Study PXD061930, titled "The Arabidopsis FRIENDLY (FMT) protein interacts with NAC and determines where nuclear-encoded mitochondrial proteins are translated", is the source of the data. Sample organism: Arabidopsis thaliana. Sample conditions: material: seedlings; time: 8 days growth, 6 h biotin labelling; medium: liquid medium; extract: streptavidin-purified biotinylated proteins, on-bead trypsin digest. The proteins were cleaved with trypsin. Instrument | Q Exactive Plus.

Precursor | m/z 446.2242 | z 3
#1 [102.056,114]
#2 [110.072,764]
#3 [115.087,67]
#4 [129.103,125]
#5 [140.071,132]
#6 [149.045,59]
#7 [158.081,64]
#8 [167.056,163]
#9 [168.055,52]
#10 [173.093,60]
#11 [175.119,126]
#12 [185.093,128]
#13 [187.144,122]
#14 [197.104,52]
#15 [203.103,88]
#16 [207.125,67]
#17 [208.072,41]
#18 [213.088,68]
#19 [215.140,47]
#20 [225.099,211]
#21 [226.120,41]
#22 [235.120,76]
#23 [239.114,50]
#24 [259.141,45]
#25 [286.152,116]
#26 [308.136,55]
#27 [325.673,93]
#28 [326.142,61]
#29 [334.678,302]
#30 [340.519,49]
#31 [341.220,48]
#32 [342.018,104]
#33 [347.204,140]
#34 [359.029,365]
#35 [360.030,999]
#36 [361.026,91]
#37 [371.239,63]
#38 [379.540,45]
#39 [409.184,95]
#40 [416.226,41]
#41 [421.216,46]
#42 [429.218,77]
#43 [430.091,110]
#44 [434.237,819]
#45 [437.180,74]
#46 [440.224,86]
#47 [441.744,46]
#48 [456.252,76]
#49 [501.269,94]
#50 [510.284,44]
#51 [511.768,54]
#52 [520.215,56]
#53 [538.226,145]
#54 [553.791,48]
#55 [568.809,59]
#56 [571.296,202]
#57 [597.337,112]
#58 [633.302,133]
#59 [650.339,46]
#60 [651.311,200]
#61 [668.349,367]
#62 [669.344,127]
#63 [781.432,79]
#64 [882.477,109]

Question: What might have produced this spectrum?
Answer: ETSHTLPHSATR
Probability correct: 99%

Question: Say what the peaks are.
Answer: 434.237 = y4 | 110.072 = Imm-H | 668.349 = y6 | 334.678 = y6++ | 225.099 = int. SH | 571.296 = y5 | 651.311 = b6-H2O | 538.226 = b5-H2O | 347.204 = y3 | 175.119 = y1 | 187.144 = int. TL-CO | 286.152 = y5++ | 102.056 = a1 | 882.477 = y8 | 501.269 = y9-H2O++ | 325.673 = y6-H2O++ | 203.103 = a2 | 440.224 = prec-H2O+++ | 781.432 = y7 | 235.120 = int. PH | 437.180 = b4-H2O | 213.088 = b2-H2O | 207.125 = int. PH-CO | 173.093 = int. AT | 197.104 = int. SH-CO | 239.114 = int. HT | 340.519 = y9+++ | 553.791 = y10++ | 215.140 = int. TL | 650.339 = y6-H2O | 441.744 = y8++ | 259.141 = y2-NH3 | 416.226 = y4-H2O